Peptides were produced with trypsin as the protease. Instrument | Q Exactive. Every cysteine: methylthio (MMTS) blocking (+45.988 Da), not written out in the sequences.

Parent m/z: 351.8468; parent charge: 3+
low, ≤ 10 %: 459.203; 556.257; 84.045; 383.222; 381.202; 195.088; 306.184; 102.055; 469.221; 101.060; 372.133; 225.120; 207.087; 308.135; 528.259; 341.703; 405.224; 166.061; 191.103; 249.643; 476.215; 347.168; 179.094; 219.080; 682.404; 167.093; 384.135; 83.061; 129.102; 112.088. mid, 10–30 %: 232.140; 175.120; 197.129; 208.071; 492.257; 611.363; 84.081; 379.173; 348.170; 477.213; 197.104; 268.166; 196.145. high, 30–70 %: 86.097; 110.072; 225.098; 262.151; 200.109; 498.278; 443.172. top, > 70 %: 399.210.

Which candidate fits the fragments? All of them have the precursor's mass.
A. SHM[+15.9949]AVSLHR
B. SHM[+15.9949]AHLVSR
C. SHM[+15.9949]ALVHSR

C
The b and y ion matches total 8 for A, 9 for B and 14 for C.

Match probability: 99%
Assigned peaks: 175.12 is y1+; 262.15 is y2+; 399.21 is y3+; 200.11 is y3++; 498.28 is y4+; 249.64 is y4++; 611.36 is y5+; 306.18 is y5++; 682.40 is y6+; 341.70 is y6++; 225.10 is b2+; 372.13 is b3+; 443.17 is b4+; 556.26 is b5+; 381.20 is y3-H2O+; 191.10 is y3-H2O++; 207.09 is b2-H2O+; 308.14 is b3-CH4SO+; 379.17 is b4-CH4SO+; 492.26 is b5-CH4SO+; 197.10 is a2+; 528.26 is a5+; 219.08 is internal-M[+15.9949]A; 469.22 is internal-HM[+15.9949]AL; 86.10 is immonium L/I; 110.07 is immonium H; 112.09 is immonium R-NH3